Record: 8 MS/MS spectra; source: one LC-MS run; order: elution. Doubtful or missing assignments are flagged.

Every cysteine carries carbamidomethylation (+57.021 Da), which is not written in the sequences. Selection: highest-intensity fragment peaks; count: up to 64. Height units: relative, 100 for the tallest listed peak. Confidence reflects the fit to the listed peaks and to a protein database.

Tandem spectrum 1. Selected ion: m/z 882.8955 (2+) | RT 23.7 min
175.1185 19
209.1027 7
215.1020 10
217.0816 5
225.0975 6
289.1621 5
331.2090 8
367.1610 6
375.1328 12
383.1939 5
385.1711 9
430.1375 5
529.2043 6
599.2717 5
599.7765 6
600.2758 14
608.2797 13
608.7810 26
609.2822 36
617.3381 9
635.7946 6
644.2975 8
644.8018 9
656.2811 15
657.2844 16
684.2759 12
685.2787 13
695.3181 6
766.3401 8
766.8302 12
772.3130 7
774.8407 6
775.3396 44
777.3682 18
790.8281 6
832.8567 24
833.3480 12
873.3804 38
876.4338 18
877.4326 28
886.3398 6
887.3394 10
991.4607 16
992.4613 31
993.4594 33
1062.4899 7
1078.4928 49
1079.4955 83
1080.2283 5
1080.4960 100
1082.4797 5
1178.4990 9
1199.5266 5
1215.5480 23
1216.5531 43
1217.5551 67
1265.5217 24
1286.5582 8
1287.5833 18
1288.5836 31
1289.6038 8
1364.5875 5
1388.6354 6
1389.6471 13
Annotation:
  1265.52 y(11)
  175.12 y(1)
  1178.50 y(10)
  644.30 y(5)-NH3
  790.83 y(14)++
  383.19 b(4)-H2O
  1364.59 y(12)
  289.16 y(2)
Candidate sequences:
1) ALSEVSGEDSEEKDNR	90%
Modifications: none
Mass error: -2.6 ppm
Intensity explained: 7%
Protein match: Volume-regulated anion channel subunit LRRC8C (LRRC8C, Q8TDW0)
Order taken from the database: A1-L2, S3-E4, G7-D14

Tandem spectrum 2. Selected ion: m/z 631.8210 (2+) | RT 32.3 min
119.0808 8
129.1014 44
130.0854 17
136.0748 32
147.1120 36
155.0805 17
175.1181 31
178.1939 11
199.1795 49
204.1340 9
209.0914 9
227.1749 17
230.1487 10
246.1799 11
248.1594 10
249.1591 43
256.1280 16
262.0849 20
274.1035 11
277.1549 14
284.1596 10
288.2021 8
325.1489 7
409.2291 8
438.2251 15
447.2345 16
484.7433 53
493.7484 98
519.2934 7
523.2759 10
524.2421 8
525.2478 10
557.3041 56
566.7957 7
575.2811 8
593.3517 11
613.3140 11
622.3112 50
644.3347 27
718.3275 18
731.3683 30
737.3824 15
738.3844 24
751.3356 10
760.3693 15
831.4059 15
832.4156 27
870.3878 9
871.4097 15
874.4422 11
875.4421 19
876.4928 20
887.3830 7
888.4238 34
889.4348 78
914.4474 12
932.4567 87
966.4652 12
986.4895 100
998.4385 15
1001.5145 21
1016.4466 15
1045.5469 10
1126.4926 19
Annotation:
  986.49 y(10)
  493.75 y(10)++
  889.43 y(9)
  557.30 y(5)
  484.74 y(10)-H2O++
  249.16 a(2)
  136.07 imm. Y
  175.12 y(1)
  731.37 y(7)
  644.33 y(6)
  832.42 y(8)
  155.08 int(PG)
  256.13 int(PGT)
  277.15 b(2)
  575.28 y(11)++
Candidate sequences:
1) IYPGTSSPAVDR	99%
Modifications: none
Mass error: -2.2 ppm
Intensity explained: 43%
Protein match: Retinal-specific phospholipid-transporting ATPase ABCA4 (ABCA4, P78363)
Order taken from the database: P8-D11
Looks chimeric with: ESGLHSFEQVK/2 at m/z 630.81, with y(1) 147.11, y(2) 246.18, b(3) 274.10, b(5) 524.24, y(6) 737.38, y(7) 874.44, b(8) 887.38

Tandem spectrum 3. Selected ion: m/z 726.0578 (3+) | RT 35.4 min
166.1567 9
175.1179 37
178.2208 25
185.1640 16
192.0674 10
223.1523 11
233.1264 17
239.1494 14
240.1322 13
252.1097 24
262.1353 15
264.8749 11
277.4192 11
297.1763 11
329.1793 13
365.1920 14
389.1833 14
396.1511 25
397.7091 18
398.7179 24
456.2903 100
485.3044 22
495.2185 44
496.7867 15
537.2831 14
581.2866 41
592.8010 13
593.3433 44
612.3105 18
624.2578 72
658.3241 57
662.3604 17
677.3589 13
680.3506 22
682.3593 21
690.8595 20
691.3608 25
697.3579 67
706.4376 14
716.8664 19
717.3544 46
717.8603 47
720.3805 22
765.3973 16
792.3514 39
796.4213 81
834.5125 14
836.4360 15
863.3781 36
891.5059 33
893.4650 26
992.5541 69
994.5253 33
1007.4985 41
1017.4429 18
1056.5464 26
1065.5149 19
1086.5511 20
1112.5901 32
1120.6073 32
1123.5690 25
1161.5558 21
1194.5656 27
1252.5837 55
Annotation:
  456.29 y(4)
  796.42 b(7)
  992.55 y(9)
  697.36 b(6)
  593.34 y(5)
  175.12 y(1)
  891.51 y(8)
  1120.61 y(10)
  1056.55 b(9)
  893.47 b(8)
  691.36 y(12)++ isotope
  398.72 b(7)++
  720.38 precursor-NH3+++
  682.36 y(12)-NH3++
  690.86 y(12)++
  496.79 y(9)++
  706.44 y(6)
  592.80 b(10)++
  297.18 y(5)++
Candidate sequences:
1) KREPADVPYQTGQLHPAIR	99%
Modifications: none
Mass error: -1.5 ppm
Intensity explained: 38%
Protein match: Receptor-type tyrosine-protein phosphatase mu (PTPRM, P28827)
Order taken from the database: K1-D6, G12-Q13, P16-I18

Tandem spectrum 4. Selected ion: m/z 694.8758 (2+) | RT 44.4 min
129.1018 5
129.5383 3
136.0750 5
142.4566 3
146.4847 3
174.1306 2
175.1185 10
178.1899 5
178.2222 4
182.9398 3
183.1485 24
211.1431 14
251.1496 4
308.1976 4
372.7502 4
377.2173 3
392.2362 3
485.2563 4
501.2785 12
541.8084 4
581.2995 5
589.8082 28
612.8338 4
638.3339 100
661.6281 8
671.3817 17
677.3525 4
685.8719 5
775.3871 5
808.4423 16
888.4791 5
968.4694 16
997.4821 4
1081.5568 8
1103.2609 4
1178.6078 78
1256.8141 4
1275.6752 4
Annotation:
  638.33 y(11)++
  1178.61 y(10)
  589.81 y(10)++
  183.15 a(2)
  671.38 y(6)
  808.44 y(7)
  968.47 y(8)
  211.14 b(2)
  501.28 y(4)
  175.12 y(1)
  1081.56 y(9)
  775.39 b(7)
  888.48 b(8)
  685.87 precursor-H2O++
  581.30 y(10)-NH3++
  1275.68 y(11)
  308.20 b(3)
Candidate sequences:
1) LPPLCHGLPTQR	99%
Modifications: only the fixed ones
Mass error: -1.7 ppm
Intensity explained: 81%
Protein match: Thioredoxin-related transmembrane protein 2 (TMX2, Q9Y320)
Order taken from the database: P9-Q11

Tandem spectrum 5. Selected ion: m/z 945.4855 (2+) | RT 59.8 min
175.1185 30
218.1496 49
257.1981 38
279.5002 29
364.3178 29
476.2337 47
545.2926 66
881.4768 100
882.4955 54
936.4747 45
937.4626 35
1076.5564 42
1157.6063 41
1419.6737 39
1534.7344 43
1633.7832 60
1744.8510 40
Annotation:
  1633.78 y(15)
  218.15 y(2)
  476.23 y(4)
  936.47 precursor-H2O++
  1534.73 y(14)
  1076.56 y(10)
  1744.85 y(16)-NH3
  1419.67 y(13)
  257.20 b(2)
Candidate sequences:
1) KKVDDDLGTIESLEEAK	90%
Modifications: none
Mass error: -3.4 ppm
Intensity explained: 51%
Protein match: Myosin-10 (MYH10, P35580)
Order taken from the database: D5-L7, G8-L13, A16-K17

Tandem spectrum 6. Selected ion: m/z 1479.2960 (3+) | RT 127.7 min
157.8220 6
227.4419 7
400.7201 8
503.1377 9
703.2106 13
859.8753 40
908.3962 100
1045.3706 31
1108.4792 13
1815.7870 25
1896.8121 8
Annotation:
  908.40 y(16)++
  859.88 y(15)++
  1045.37 b(9)
  1815.79 y(16)
  1108.48 y(10)
  703.21 b(6)
  503.14 b(4)
Candidate sequences:
1) [Gln->pyro-Glu]-QCACAEDQVLDADGVTCLANPSYVPPPQCQPGEFACANSR	60%

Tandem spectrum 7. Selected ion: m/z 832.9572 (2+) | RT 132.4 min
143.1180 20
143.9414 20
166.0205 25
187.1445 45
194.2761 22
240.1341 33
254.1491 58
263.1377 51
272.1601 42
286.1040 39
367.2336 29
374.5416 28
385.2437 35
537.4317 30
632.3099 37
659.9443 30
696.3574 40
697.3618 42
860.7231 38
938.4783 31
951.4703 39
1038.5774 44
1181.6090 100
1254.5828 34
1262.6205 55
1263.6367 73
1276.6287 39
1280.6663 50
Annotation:
  1181.61 y(11)
  1263.64 y(12)-NH3
  254.15 b(3)-H2O
  1280.67 y(12)
  272.16 b(3)
  696.36 y(6)
  385.24 b(4)
  938.48 y(8)
  367.23 b(4)-H2O
  143.12 a(2)
Candidate sequences:
1) GLTIVGSVLEGTYLDK	90%
Modifications: none
Mass error: -2.0 ppm
Intensity explained: 42%
Protein match: Solute carrier family 12 member 7 (SLC12A7, Q9Y666)
Order taken from the database: G1-T3, G6-V8, L9-E10, G11-K16

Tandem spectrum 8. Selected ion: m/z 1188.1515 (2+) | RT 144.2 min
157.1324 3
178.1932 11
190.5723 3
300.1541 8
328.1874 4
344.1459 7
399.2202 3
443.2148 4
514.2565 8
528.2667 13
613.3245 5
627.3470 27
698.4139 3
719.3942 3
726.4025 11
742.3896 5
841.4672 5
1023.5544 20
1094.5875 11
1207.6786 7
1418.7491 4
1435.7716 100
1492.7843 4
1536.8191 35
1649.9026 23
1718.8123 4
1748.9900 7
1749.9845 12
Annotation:
  1435.77 y(14)
  1536.82 y(15)
  1649.90 y(16)
  1023.55 y(10)
  528.27 b(5)
  1749.98 y(17) isotope
  1094.59 y(11)
  726.40 b(7)
  300.15 b(3)
  1748.99 y(17)
  344.15 int(DLD)
  1207.68 y(12)
  742.39 y(7)
  328.19 int(LDV)
  1418.75 y(14)-NH3
  443.21 int(DLDV)
  157.13 a(2)
Candidate sequences:
1) ALDLDVVLTPMLAPALDLNAPGR	90%
Modifications: none
Mass error: -1.9 ppm
Intensity explained: 78%
Protein match: Fatty-acid amide hydrolase 1 (FAAH, O00519)
Order taken from the database: A1-D3, L4-D5, P10-M11, P14-L16, D17-R23

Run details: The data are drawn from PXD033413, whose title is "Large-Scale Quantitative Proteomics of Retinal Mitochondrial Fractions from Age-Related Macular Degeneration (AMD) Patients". Taxon: Homo sapiens. Experimental condition: material: retinal pigment epithelium, organelle-enriched fraction; clinical group: no AMD (Minnesota Grading System stage 1). The enzyme used for digestion was trypsin. Mass spectrometer: Orbitrap Fusion Lumos.